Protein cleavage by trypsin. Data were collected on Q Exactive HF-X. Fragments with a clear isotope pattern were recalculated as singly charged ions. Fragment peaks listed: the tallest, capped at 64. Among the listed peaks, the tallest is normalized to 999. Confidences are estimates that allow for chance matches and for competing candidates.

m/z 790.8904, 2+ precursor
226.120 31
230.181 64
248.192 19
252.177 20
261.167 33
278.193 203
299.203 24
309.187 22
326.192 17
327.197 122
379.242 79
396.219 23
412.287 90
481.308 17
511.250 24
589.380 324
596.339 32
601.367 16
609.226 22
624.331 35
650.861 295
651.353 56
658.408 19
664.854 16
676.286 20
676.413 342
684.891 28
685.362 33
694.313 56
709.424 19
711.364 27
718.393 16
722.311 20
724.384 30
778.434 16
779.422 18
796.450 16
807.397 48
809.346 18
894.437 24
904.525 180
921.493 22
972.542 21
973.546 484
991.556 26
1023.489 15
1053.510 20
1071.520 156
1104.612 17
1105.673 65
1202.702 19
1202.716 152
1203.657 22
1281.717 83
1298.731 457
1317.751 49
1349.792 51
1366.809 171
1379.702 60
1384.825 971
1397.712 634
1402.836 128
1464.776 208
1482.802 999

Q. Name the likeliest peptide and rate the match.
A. LS[Phospho]PK[Label:2H(4)]S[Phospho]DISPLTPR[Label:13C(6)]
Probability correct: 99%
Other candidates: none found

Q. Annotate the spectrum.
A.
- 973.546: y9-98
- 676.413: y6
- 589.380: y5
- 278.193: y2
- 904.525: y8
- 1071.520: y9
- 1202.716: y11-98
- 412.287: b4-98
- 379.242: y3
- 1105.673: y10-98
- 694.313: b6-98
- 807.397: b7-98
- 261.167: y2-17
- 685.362: y12-98(2+)
- 894.437: b8-98
- 1203.657: y10
- 1053.510: y9-18
- 658.408: y6-18

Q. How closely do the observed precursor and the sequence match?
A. m/z calculated: 790.8901. Resulting error: +0.3 ppm.

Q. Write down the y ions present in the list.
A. y2, y3, y5, y6, y8, y9 and y10.